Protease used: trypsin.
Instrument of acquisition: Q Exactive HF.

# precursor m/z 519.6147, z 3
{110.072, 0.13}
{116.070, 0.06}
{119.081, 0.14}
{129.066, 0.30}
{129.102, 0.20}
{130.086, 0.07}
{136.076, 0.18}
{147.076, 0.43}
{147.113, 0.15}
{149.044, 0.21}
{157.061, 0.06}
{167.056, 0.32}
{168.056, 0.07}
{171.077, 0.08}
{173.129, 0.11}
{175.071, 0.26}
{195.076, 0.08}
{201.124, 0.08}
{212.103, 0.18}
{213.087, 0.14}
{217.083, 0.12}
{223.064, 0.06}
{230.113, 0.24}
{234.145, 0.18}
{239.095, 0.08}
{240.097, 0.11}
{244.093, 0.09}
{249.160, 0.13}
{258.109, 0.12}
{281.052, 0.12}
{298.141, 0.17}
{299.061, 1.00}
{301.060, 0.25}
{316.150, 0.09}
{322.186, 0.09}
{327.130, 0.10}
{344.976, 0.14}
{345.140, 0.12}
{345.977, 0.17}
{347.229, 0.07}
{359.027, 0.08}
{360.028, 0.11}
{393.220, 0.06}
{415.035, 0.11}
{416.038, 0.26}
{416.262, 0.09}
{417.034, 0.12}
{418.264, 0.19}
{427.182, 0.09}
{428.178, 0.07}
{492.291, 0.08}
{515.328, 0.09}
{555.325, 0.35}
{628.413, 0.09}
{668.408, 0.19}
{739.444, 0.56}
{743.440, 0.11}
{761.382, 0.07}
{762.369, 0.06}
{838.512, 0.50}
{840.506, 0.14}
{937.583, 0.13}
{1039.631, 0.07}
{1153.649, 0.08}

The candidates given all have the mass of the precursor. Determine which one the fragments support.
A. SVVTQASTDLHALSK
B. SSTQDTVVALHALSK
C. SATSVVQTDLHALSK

The answer is B.

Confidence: confident, 99%
Annotation:
- 147.11: y1
- 234.15: y2
- 347.23: y3
- 418.26: y4
- 555.33: y5
- 668.41: y6
- 739.44: y7
- 838.51: y8
- 937.58: y9
- 1153.65: y11
- 175.07: b2
- 129.10: y1-H2O
- 130.09: y1-NH3
- 201.12: y4-NH3²⁺
- 157.06: b2-H2O
- 258.11: b3-H2O
- 147.08: a2
- 298.14: internal-DTV-H2O
- 316.15: internal-DTV
- 322.19: internal-ALH
- 327.13: internal-TQD-H2O
- 345.14: internal-TQD
- 110.07: imm H